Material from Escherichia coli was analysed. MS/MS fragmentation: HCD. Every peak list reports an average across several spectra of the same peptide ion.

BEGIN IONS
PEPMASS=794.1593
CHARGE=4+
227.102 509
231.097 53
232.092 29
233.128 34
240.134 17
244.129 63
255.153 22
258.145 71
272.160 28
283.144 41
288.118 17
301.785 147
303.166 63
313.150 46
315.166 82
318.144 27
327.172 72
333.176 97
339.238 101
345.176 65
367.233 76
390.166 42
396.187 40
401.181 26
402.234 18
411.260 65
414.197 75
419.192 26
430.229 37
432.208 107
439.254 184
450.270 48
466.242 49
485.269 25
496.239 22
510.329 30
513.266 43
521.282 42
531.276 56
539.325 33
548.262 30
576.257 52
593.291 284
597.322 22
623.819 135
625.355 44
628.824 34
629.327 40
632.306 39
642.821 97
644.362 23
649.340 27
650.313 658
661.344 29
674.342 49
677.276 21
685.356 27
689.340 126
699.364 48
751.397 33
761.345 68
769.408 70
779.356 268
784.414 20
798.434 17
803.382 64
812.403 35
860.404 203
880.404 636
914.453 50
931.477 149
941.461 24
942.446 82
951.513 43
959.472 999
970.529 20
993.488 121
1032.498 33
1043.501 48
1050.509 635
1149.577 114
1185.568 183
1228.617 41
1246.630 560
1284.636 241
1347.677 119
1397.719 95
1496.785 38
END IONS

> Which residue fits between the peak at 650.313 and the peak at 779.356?
The interval measures 129.043 and matches glutamate (E), residue mass 129.043.

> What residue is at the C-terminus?
That is lysine (K).

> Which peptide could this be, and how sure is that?
FYQHLNGVPEVIVSSGVTPVGITEGPYEGK
Confidence in the match: secure

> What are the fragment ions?
333.18 y(3), 496.24 y(4), 593.29 y(5), 650.31 y(6), 779.36 y(7), 880.40 y(8), 993.49 y(9), 1050.51 y(10), 1149.58 y(11), 1246.63 y(12), 623.82 y(12)++, 1347.68 y(13), 674.34 y(13)++, 576.26 b(4), 689.34 b(5), 345.18 b(5)++, 803.38 b(6), 860.40 b(7), 959.47 b(8), 1185.57 b(10), 1284.64 b(11), 642.82 b(11)++, 1397.72 b(12), 699.36 b(12)++, 1496.79 b(13), 315.17 y(3)-H2O, 632.31 y(6)-H2O, 761.35 y(7)-H2O, 1032.50 y(10)-H2O, 1228.62 y(12)-H2O, 941.46 b(8)-H2O, 942.45 b(8)-NH3, 283.14 a(2), 548.26 a(4), 661.34 a(5), 931.48 a(8), 227.10 int PE, 231.10 int TE, 232.09 int SSG, 240.13 int GVT-H2O, 244.13 int SGV, 258.15 int GVT, 272.16 int GIT, 288.12 int TEG, 318.14 int GPY, 367.23 int PVGI, 390.17 int PYE, 439.25 int PEVI, 597.32 int PVGITE, 625.36 int PEVIVS